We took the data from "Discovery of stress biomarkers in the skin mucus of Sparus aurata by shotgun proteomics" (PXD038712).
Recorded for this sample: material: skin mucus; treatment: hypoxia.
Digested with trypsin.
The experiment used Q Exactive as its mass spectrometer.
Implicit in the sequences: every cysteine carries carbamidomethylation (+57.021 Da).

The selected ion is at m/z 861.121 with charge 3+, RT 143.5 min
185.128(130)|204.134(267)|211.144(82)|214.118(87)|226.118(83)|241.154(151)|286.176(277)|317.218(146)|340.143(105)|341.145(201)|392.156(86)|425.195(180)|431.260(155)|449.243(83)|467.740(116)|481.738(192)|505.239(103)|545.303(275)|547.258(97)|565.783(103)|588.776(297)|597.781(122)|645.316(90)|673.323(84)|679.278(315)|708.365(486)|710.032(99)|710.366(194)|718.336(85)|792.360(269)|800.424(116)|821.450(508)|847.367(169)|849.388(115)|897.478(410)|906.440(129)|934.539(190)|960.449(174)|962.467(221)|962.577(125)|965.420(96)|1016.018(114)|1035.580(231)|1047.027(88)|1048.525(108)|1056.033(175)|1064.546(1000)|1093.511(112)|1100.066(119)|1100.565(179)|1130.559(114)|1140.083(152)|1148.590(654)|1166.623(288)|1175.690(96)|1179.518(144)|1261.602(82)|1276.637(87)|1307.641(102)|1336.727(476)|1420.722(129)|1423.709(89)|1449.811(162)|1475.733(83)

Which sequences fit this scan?
TAIPAPGADNSHIGIMTILYNNIGK
Confidence: high

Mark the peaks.
- y2 +GK, 204.134
- y3 +I, 317.218
- y4 +N, 431.260
- y5 +N, 545.303
- y6 +Y, 708.365
- y7 +L, 821.450
- y8 +I, 934.539
- y9 +T, 1035.580
- y10 +M, 1166.623
- y12 +GI, 1336.727
- y13 +I, 1449.811
- y19^2+, 1016.018
- y20^2+ +P, 1064.546
- y21^2+ +A, 1100.066
- y22^2+ +P, 1148.590
- b3 +TAI, 286.176
- y20-NH3^2+, 1056.033
- y22-NH3^2+, 1140.083
- internal AI, 185.128
- internal IP, 211.144
- internal APG, 226.118
- internal PGAD, 341.145
- internal YNN, 392.156
- internal LYNN, 505.239
- y21^2+ 13C, 1100.565

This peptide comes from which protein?
Oxysterol-binding protein (LOC115575913, A0A671TXE6), residues 548 to 572.

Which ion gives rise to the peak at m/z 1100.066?
The ion y21^2+ gives the peak at m/z 1100.066; it corresponds to the last 21 residues (APGADNSHIGIMTILYNNIGK), charge 2+.

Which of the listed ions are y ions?
y2, y3, y4, y5, y6, y7, y8, y9, y10, y12, y13, y19, y20, y21 and y22.